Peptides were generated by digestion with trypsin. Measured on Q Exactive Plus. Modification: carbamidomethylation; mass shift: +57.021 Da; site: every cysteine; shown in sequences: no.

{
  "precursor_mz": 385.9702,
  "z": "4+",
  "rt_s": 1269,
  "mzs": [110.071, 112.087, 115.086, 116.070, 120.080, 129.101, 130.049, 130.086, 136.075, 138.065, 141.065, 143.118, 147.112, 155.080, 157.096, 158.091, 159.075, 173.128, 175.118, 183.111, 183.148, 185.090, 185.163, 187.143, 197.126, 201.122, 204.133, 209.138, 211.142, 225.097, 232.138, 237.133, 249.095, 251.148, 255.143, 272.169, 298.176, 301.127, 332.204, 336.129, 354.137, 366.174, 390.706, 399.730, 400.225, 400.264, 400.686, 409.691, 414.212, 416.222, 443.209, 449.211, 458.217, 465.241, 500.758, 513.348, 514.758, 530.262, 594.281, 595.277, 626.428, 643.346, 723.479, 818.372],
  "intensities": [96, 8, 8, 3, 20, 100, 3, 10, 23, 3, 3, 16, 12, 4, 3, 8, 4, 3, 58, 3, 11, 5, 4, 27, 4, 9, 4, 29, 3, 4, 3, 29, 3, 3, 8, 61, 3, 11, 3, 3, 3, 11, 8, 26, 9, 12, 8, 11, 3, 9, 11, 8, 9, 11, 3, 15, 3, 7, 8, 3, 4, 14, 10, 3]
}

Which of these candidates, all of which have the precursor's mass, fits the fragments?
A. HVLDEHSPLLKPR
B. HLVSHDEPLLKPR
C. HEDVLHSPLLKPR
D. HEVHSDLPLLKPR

Option A. b and y ions with a match: 14 for A, 11 for B, 12 for C and 11 for D.

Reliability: 0.99
Ions assigned: 110.071 (imm(H)), 112.087 (imm(R-17)), 157.096 (internal-SP-28), 158.091 (y_1-17), 175.118 (y_1), 183.148 (internal-PL-28), 185.090 (internal-SP), 209.138 (a_2), 211.142 (internal-PL), 225.097 (internal-HS), 237.133 (b_2), 255.143 (y_2-17), 272.169 (y_2), 298.176 (internal-SPL), 332.204 (b_3-18), 336.129 (internal-EHS-18), 354.137 (internal-EHS), 366.174 (b_6^2), 400.264 (y_3), 400.686 (b_7-18^2), 409.691 (b_7^2), 449.211 (b_8-18^2), 458.217 (b_8^2), 465.241 (b_4), 513.348 (y_4), 514.758 (b_9^2), 594.281 (b_5), 626.428 (y_5), 723.479 (y_6), 818.372 (b_7)